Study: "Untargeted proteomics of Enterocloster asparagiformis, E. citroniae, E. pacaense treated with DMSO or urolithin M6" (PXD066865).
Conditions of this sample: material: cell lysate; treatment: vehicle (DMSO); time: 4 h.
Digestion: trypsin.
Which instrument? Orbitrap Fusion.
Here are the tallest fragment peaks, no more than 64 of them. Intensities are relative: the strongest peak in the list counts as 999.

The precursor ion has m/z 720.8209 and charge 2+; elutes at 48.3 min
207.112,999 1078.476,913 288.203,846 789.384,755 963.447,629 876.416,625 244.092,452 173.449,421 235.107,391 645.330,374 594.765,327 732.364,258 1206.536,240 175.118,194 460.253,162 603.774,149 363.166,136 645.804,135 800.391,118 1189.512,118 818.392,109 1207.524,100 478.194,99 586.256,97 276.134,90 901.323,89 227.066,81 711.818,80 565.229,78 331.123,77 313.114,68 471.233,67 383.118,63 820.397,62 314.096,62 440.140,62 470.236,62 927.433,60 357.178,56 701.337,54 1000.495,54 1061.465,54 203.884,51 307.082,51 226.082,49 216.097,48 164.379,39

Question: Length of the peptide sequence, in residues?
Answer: Number of residues: 14.

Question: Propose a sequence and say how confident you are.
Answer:
1. SFQDSSGSGQGDIR (confident)

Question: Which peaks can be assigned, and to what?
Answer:
207.112 a2
1078.476 y11
288.203 y2
789.384 y8
963.447 y10
876.416 y9
244.092 internal QD
235.107 b2
645.330 y6
594.765 y12-H2O++
732.364 y7
1206.536 y12
175.118 y1
460.253 y4
603.774 y12++
363.166 b3
1189.512 y12-NH3
478.194 b4
276.134 internal FQ
711.818 precursor-H2O++
565.229 b5
331.123 internal QDS
313.114 internal QDS-H2O
216.097 internal QD-CO

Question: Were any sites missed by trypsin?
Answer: None present.

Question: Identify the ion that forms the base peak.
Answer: m/z 207.112, ion a2, the first 2 residues (SF), charge 1+, minus CO.